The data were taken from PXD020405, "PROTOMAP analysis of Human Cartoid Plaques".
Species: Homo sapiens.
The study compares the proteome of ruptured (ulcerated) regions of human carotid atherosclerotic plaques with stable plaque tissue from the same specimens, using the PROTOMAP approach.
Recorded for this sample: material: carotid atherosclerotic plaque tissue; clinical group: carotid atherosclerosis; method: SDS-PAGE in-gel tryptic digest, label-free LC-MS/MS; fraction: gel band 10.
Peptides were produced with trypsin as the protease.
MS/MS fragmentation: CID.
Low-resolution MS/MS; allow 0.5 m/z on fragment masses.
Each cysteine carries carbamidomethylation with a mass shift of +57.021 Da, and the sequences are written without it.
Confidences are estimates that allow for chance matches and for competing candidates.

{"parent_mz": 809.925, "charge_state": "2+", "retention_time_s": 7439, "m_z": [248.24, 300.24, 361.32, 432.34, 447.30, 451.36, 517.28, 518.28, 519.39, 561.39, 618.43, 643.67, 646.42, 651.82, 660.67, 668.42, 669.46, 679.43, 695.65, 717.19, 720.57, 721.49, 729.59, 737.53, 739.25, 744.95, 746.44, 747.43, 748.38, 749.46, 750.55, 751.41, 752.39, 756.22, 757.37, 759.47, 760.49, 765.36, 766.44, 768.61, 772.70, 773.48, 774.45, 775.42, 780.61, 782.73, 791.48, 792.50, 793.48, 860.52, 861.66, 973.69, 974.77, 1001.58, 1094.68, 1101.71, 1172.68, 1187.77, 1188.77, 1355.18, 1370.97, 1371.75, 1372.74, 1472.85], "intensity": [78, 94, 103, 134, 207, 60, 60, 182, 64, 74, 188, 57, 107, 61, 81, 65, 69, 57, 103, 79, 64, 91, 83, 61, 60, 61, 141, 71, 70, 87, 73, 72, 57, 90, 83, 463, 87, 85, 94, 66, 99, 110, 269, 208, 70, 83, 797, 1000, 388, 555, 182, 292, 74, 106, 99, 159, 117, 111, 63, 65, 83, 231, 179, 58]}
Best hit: [+27.9949]-SALFAQLNQGEAITK [fairly confident, 90%]
Mods: formylation on the N-terminus
Chemical formula: C71H115N19O24
Monoisotopic mass: 1617.8362 Da
Explained intensity: 46%
Protein's organism: Homo sapiens
Order not fixed by the main ion series: S1-A2
Fragment matches: 860.52 = y8+; 759.47 = b7+; 973.69 = y9+; 1371.75 = b13+; 447.30 = b4+; 618.43 = y6+; 518.28 = b5+; 861.66 = y8+ isotope; 1372.74 = b13+ isotope; 1101.71 = y10+; 746.44 = y7+; 432.34 = y4+; 1172.68 = y11+; 1187.77 = b11+; 646.42 = b6+; 1001.58 = b9+; 361.32 = y3+; 300.24 = b3+; 760.49 = b7+ isotope; 660.67 = y12++; 717.19 = y13++; 248.24 = y2+; 974.77 = y9+ isotope; 561.39 = y5+; 747.43 = y7+ isotope; 519.39 = b5+ isotope; 1188.77 = b11+ isotope; 1472.85 = b14+